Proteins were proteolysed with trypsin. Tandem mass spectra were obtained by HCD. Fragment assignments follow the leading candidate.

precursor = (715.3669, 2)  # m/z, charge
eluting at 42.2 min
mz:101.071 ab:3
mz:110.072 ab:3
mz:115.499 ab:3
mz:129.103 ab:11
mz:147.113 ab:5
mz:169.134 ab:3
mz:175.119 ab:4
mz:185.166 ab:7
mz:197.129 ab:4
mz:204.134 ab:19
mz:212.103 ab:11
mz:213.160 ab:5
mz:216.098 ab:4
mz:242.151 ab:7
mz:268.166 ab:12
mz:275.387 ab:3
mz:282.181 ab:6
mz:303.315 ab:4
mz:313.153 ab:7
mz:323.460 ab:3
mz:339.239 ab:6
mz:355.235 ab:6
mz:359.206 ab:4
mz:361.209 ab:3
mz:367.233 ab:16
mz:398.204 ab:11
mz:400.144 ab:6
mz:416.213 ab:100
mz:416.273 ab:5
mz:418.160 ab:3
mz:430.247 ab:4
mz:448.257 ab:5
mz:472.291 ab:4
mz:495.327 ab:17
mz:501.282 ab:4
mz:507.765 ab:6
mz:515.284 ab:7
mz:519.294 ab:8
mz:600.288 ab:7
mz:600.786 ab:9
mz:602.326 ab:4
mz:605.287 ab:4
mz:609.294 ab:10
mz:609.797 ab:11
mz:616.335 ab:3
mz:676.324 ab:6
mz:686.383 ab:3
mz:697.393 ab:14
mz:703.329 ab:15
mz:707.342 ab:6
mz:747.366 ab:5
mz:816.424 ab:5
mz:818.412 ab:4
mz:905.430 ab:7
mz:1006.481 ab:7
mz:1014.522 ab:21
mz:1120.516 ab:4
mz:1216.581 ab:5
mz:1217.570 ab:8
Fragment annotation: 101.071: immonium Q | 129.103: y1-H2O | 147.113: y1 | 185.166: a2 | 213.160: b2 | 600.288: y12-H2O++ | 600.786: y12-NH3++ | 605.287: y5 | 609.294: y12++ | 609.797: y12++ 13C | 676.324: y6 | 747.366: y7 | 818.412: y8 | 905.430: y9 | 1006.481: y10 | 1120.516: y11 | 1217.570: y12
Best match: VLPNTSAAASQQDK
Certainty: 99%
Monoisotopic mass: 1428.7209 Da | Precursor error: -1.1 ppm | Matched intensity: 23% | Bond coverage: 9 of 13 | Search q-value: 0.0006 | Residues the ladder does not order: V1-L2, S10-D13